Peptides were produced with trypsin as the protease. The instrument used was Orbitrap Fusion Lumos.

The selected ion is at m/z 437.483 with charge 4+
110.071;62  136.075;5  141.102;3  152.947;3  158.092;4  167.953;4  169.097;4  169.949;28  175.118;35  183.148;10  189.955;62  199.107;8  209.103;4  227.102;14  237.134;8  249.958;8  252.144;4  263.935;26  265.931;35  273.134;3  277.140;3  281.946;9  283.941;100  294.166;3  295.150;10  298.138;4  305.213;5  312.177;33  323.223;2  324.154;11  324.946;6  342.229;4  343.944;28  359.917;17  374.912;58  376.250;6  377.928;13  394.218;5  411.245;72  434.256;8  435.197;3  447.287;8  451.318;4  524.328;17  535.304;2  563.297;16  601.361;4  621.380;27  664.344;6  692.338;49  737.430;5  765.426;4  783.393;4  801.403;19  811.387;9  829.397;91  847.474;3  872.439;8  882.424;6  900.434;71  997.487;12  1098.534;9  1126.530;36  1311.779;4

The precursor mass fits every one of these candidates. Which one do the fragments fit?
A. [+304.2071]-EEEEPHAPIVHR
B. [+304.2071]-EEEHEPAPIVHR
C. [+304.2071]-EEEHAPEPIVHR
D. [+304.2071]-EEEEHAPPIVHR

Choice C, [+304.2071]-EEEHAPEPIVHR.

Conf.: very strong
Ions assigned: 175.12 [y1], 312.18 [y2], 411.25 [y3], 524.33 [y4], 621.38 [y5], 847.47 [y7], 434.26 [b1], 563.30 [b2], 692.34 [b3], 829.40 [b4], 900.43 [b5], 997.49 [b6], 1126.53 [b7], 158.09 [y1-17], 294.17 [y2-18], 295.15 [y2-17], 394.22 [y3-17], 811.39 [b4-18], 882.42 [b5-18], 535.30 [a2], 664.34 [a3], 801.40 [a4], 872.44 [a5], 1098.53 [a7], 141.10 [internal AP-28], 169.10 [internal AP], 199.11 [internal PE-28], 209.10 [internal HA], 227.10 [internal PE], 237.13 [internal VH], 298.14 [internal APE], 324.15 [internal PEP], 435.20 [internal EHAP], 110.07 [imm(H)], 305.21 [tag ion]